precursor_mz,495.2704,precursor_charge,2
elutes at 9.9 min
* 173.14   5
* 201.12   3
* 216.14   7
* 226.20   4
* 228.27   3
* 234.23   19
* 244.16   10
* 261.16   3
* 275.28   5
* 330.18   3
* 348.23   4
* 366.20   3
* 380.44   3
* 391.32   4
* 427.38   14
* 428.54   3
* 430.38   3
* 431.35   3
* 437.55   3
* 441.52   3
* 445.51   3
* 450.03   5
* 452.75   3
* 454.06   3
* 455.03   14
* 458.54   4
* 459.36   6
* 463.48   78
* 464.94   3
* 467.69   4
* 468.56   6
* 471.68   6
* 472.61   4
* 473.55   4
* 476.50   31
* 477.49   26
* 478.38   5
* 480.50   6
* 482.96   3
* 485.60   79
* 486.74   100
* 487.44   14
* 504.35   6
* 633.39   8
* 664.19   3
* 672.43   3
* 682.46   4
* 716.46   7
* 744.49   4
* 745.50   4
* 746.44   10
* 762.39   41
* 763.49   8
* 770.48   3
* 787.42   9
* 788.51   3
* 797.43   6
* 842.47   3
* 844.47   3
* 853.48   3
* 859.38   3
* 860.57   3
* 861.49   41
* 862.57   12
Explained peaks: y(2)-H2O (226.20), b(2) (228.27), y(2) (244.16), y(3) (391.32), prec-H2O²⁺ (486.74), y(4) (504.35), y(5) (633.39), y(6)-H2O (744.49), b(6) (746.44), y(6) (762.39), y(6) M+1 (763.49), y(7)-NH3 (844.47), y(7) (861.49), y(7) M+1 (862.57)
Proposed peptides:
#1 KVEELM(+15.99)PK, probability 0.99
Modifications: oxidation on M6
Monoisotopic mass: 988.5263 Da
Precursor mass error: -0.1 ppm
Explained intensity: 36%
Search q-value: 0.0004
Precursor neutral mass: 988.526 Da

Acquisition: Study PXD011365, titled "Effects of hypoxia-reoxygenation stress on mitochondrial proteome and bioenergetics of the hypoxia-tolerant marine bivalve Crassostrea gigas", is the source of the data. In terms of species, the sample is from Magallana gigas. The sample: material: gill mitochondria. Digestion: trypsin. Which fragmentation method? CID. Expect fragment mass errors of up to 0.5 m/z.